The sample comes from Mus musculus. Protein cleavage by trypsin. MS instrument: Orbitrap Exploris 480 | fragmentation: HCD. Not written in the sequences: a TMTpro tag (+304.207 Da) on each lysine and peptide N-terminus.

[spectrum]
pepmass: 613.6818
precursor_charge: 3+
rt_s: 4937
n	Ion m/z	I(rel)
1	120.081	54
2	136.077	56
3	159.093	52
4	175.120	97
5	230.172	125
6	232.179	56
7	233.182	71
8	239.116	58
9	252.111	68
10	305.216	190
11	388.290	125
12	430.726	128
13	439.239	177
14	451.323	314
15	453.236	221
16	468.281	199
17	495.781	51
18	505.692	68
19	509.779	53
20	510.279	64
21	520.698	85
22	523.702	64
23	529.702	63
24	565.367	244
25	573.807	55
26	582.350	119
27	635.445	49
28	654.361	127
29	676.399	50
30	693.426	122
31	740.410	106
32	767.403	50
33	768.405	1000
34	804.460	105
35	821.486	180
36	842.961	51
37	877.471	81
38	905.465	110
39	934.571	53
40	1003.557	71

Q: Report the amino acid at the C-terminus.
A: Residue: lysine (K).

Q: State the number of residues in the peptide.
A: 9 residues in total.

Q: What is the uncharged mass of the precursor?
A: Taking the proton mass 1.00728 off the m/z and then multiplying by 3 gives 1838.024 Da.

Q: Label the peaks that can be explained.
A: 768.405 -> b_3, 451.323 -> y_1, 565.367 -> y_2, 453.236 -> b_4++, 468.281 -> b_1, 305.216 -> intact tag, 821.486 -> y_4, 654.361 -> b_2, 693.426 -> y_3, 905.465 -> b_4, 740.410 -> a_3, 804.460 -> y_4-NH3, 877.471 -> a_4, 252.111 -> internal NH, 510.279 -> b_5++ M+1, 136.077 -> immonium Y, 573.807 -> b_6++, 509.779 -> b_5++, 934.571 -> y_5, 159.093 -> immonium W, 676.399 -> y_3-NH3

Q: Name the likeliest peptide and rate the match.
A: YWNHLQQNK
Reliability: 99%

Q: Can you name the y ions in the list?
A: y1, y2, y3, y4 and y5.

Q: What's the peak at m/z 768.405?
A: At m/z 768.405 the ion is b_3, which denotes the first 3 residues (YWN), charge 1+.

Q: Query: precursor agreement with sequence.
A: theoretical_mz=613.6768; error=+8.2 ppm.